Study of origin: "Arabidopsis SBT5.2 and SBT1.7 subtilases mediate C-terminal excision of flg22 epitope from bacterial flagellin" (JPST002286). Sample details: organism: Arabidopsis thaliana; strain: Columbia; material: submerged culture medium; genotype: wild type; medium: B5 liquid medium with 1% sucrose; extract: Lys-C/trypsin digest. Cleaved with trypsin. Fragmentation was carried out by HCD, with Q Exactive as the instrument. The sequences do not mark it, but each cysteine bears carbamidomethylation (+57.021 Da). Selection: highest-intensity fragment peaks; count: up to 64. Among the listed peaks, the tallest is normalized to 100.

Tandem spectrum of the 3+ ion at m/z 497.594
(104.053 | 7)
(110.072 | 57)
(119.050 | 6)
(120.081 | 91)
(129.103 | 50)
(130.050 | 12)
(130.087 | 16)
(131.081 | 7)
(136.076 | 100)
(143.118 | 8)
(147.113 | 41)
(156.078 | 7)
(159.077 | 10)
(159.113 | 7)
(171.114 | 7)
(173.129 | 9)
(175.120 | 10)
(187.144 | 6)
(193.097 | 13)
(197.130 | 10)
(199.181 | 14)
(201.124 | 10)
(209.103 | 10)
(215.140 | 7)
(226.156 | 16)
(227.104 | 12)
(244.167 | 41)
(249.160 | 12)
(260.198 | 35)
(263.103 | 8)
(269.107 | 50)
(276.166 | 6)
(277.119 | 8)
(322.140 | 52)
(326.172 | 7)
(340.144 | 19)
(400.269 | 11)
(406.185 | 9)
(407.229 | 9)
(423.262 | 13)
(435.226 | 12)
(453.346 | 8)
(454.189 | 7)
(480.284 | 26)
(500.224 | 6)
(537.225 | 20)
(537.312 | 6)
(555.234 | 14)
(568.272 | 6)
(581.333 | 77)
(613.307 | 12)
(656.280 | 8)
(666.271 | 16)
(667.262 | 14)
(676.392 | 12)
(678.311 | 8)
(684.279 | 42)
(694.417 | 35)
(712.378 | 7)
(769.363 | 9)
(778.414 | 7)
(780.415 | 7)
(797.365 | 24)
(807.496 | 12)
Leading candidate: MHANTELITGYLK
Confidence in the match: 0.99
Explained intensity: 65%
Precursor neutral mass: 1489.760 Da
Residues the ladder does not order: M1-H2
Fragment matches: 104.053 -> imm. M; 110.072 -> imm. H; 129.103 -> y1-H2O+; 130.087 -> y1-NH3+; 131.081 -> internal TG-CO; 136.076 -> imm. Y; 147.113 -> y1+; 159.077 -> internal TG; 187.144 -> internal IT-CO; 197.130 -> internal IT-H2O; 209.103 -> internal HA; 215.140 -> internal IT; 260.198 -> y2+; 269.107 -> b2+; 322.140 -> internal TGY; 340.144 -> b3+; 423.262 -> y3+; 435.226 -> internal ITGY; 454.189 -> b4+; 480.284 -> y4+; 537.225 -> b5-H2O+; 555.234 -> b5+; 581.333 -> y5+; 656.280 -> a6+; 666.271 -> b6-H2O+; 684.279 -> b6+; 694.417 -> y6+; 769.363 -> a7+; 797.365 -> b7+; 807.496 -> y7+